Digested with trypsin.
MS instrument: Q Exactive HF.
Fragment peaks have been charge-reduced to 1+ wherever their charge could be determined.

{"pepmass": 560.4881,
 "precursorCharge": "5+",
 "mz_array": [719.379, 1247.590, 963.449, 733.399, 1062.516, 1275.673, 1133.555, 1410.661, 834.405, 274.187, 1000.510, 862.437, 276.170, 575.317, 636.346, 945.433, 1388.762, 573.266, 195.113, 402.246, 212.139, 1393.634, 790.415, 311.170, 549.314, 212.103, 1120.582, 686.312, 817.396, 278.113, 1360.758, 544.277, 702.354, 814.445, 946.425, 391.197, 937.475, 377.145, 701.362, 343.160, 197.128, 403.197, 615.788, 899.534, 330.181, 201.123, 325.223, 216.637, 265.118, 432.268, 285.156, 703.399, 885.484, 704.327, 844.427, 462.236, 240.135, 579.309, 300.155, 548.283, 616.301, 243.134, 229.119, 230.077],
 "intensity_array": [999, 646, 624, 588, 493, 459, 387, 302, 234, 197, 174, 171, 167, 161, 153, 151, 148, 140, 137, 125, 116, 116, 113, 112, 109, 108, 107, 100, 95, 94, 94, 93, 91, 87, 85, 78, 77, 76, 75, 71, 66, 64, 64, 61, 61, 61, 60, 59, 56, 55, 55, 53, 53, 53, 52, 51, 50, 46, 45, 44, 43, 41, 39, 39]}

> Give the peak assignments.
m/z 432.268: y3+
m/z 216.637: y3++
m/z 719.379: y6+
m/z 834.405: y7+
m/z 963.449: y8+
m/z 1062.516: y9+
m/z 1133.555: y10+
m/z 1247.590: y11+
m/z 1410.661: y12+
m/z 276.170: b2+
m/z 391.197: b3+
m/z 462.236: b4+
m/z 575.317: b5+
m/z 899.534: b8+
m/z 1275.673: b11+
m/z 1388.762: b12+
m/z 701.362: y6-H2O+
m/z 702.354: y6-NH3+
m/z 945.433: y8-H2O+
m/z 946.425: y8-NH3+
m/z 615.788: y11-NH3++
m/z 1393.634: y12-NH3+
m/z 1360.758: a12+
m/z 197.128: internal-PV
m/z 201.123: internal-DL-CO
m/z 229.119: internal-DL
m/z 230.077: internal-ND
m/z 278.113: internal-YN
m/z 285.156: internal-NAV
m/z 300.155: internal-DAL
m/z 325.223: internal-KPV
m/z 343.160: internal-NDL
m/z 377.145: internal-FND
m/z 573.266: internal-PVFND

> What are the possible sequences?
FKDALKPVFNDLYNAVEDGTETRR
Confidence in the match: 99%
Alternatives: -

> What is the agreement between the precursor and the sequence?
We calculate m/z 560.4880, so the error is +0.2 ppm.

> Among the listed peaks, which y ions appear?
y3, y6, y7, y8, y9, y10, y11 and y12.

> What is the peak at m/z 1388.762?
m/z 1388.762 is identified as b12+, representing the first 12 residues (FKDALKPVFNDL), charge 1+.